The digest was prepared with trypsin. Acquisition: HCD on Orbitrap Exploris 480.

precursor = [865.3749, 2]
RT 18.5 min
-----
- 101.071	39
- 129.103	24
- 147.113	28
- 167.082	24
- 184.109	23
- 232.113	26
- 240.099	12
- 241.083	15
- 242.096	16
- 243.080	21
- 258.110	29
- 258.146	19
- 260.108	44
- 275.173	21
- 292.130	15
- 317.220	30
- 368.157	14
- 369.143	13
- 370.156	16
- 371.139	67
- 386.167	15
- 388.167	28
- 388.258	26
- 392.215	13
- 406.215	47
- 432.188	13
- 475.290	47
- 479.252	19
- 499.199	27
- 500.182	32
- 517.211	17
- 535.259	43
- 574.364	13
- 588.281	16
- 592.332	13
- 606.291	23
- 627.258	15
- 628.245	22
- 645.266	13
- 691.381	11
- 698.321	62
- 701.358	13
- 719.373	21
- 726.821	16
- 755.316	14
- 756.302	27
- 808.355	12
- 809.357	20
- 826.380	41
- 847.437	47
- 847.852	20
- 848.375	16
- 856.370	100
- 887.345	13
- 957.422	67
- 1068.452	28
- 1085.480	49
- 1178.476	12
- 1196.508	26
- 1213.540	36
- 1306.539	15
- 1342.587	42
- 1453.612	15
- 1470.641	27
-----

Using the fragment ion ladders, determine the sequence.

Converting the precursor at m/z 865.3749 (2+) to neutral mass gives 1728.735 Da.

Stepping through the y ions from the C-terminus, beginning from water plus a proton (19.018):
y1 147.113: +128.095 = K
y2 275.173: +128.060 = Q
y3 406.215: +131.042 = M
y4 535.259: +129.044 = E
y5 698.321: +163.062 = Y
y6 826.380: +128.059 = Q
y7 957.422: +131.042 = M
y8 1085.480: +128.058 = Q
y9 1213.540: +128.060 = Q
y10 1342.587: +129.047 = E
y11 1470.641: +128.054 = Q
Last y ion to whole peptide (MH+): 259.10 = tentatively C + R, or M + Q, order unknown

b ladder (N-terminus first), start = proton (1.007):
b2 260.108: +259.101 = tentatively C + R, or M + Q, order unknown
b3 388.167: +128.059 = Q
b4 517.211: +129.044 = E
b5 645.266: +128.055 = Q

Result: [259.101 Da]QEQQMQYEMQK, incomplete where a mass is shown.

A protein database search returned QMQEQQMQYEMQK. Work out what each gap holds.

Gap 259.101 -> QM (259.099)
Whole peptide: calculated 1728.727 Da, measured 1728.735.

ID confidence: very strong
Fragment annotation: {"101.071": "a1", "129.103": "y1-H2O", "147.113": "y1", "232.113": "a2", "240.099": "internal QE-H2O", "242.096": "b2-H2O", "243.080": "b2-NH3", "258.110": "internal QE", "258.146": "y2-NH3", "260.108": "b2", "275.173": "y2", "292.130": "internal QY", "368.157": "internal QEQ-H2O", "370.156": "b3-H2O", "371.139": "b3-NH3", "386.167": "internal QEQ", "388.167": "b3", "406.215": "y3", "499.199": "b4-H2O", "500.182": "b4-NH3", "517.211": "b4", "535.259": "y4", "627.258": "b5-H2O", "628.245": "b5-NH3", "645.266": "b5", "698.321": "y5", "726.821": "y11-H2O^2", "755.316": "b6-H2O", "756.302": "b6-NH3", "809.357": "y6-NH3", "826.380": "y6", "856.370": "parent-H2O^2", "887.345": "b7-NH3", "957.422": "y7", "1068.452": "y8-NH3", "1085.480": "y8", "1178.476": "b9-NH3", "1196.508": "y9-NH3", "1213.540": "y9", "1342.587": "y10", "1453.612": "y11-NH3", "1470.641": "y11"}